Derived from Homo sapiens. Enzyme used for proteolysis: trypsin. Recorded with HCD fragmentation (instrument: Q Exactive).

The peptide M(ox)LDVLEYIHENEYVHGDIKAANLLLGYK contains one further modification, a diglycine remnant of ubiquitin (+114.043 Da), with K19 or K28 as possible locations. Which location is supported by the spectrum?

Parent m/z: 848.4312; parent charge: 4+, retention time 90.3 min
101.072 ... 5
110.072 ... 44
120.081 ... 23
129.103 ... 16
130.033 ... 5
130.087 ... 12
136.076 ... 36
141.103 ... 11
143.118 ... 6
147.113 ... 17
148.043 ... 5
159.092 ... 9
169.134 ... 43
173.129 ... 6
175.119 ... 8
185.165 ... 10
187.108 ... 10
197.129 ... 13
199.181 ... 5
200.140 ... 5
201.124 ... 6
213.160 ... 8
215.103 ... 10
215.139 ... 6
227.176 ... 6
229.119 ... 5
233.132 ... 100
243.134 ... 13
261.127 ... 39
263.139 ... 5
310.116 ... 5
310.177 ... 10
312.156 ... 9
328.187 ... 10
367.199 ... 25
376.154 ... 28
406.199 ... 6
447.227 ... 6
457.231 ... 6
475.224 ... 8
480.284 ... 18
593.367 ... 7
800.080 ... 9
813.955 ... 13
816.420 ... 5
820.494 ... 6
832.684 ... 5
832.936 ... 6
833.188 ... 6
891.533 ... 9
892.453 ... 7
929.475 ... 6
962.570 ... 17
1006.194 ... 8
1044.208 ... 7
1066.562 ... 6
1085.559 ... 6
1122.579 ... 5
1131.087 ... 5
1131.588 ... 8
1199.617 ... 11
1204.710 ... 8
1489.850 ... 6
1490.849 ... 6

Site: K19. Peptide: M(ox)LDVLEYIHENEYVHGDIK(gg)AANLLLGYK. The signal assigned to y1 at 147.113, y3 at 367.199 and y4 at 480.284 is compatible with K19 and not with K28.

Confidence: 0.99
Matched peaks: 233.132 (a2); 110.072 (Imm-H); 261.127 (b2); 136.076 (Imm-Y); 376.154 (b3); 367.199 (y3); 480.284 (y4); 147.113 (y1); 962.570 (y9); 129.103 (y1-H2O); 197.129 (b2-CH4SO); 243.134 (int. LE); 813.955 (y14^2+); 130.087 (y1-NH3); 1199.617 (y20^2+); 310.177 (y2); 187.108 (int. DV-CO); 328.187 (int. LDV); 215.103 (int. DV); 185.165 (int. VL-CO); 800.080 (y20^3+); 891.533 (y8); 312.156 (b3-CH4SO); 1131.588 (y19^2+ 13C); 213.160 (int. VL); 475.224 (b4); 1204.710 (y10); 1044.208 (y26^3+); 593.367 (y5); 1490.849 (y13 13C); 215.139 (int. LE-CO); 447.227 (a4); 1066.562 (y18^2+); 820.494 (y7); 457.231 (int. DVLE); 201.124 (int. LD-CO); 1489.850 (y13); 406.199 (int. LEY); 227.176 (int. LL); 199.181 (int. LL-CO); 263.139 (int. YV); 229.119 (int. LD); 1131.087 (y19^2+); 1122.579 (y19-NH3^2+); 310.116 (int. HGD); 816.420 (b7-CH4SO)